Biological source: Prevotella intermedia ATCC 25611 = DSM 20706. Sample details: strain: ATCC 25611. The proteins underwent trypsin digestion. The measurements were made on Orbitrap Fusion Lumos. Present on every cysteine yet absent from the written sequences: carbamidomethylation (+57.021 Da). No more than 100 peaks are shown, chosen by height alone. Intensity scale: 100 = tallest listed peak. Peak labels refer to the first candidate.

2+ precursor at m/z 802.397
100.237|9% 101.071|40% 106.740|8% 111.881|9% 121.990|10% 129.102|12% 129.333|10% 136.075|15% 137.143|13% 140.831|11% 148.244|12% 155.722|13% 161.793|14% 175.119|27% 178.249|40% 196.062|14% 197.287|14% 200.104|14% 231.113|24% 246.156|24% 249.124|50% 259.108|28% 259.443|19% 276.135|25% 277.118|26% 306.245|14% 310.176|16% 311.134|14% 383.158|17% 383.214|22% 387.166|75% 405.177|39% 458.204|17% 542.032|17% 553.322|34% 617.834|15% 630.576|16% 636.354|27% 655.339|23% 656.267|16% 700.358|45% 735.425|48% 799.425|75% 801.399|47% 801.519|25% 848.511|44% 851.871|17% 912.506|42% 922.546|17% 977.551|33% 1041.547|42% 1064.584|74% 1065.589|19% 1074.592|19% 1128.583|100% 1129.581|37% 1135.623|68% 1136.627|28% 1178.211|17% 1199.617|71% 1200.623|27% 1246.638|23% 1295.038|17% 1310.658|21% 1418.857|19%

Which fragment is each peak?
175.12 is y1, 246.16 is y2, 383.21 is y3, 553.32 is y5, 700.36 is y6, 799.43 is y7, 912.51 is y8, 1041.55 is y9, 1128.58 is y10, 1199.62 is y11, 277.12 is b2, 405.18 is b3, 636.35 is y6-CH4SO, 735.43 is y7-CH4SO, 848.51 is y8-CH4SO, 977.55 is y9-CH4SO, 1064.58 is y10-CH4SO, 1135.62 is y11-CH4SO, 1310.66 is y12-NH3, 655.34 is y12-H2O++, 259.11 is b2-H2O, 387.17 is b3-H2O, 458.20 is b4-H2O, 249.12 is a2, 200.10 is int(QA), 276.14 is int(FQ), 101.07 is Q immonium, 1065.59 is y10-CH4SO 13C, 1129.58 is y10 13C, 1136.63 is y11-CH4SO 13C, 1200.62 is y11 13C

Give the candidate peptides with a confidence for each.
1. EFQASEIVM(+15.99)GLHAR 99%

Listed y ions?
y1, y2, y3, y5, y6, y7, y8, y9, y10 and y11.

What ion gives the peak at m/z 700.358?
The ion at m/z 700.358 is y6, corresponding to the last 6 residues (MGLHAR), charge 1+.

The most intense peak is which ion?
Ion: y10. m/z: 1128.583. Corresponds to the last 10 residues (SEIVMGLHAR), charge 1+.

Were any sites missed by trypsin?
No.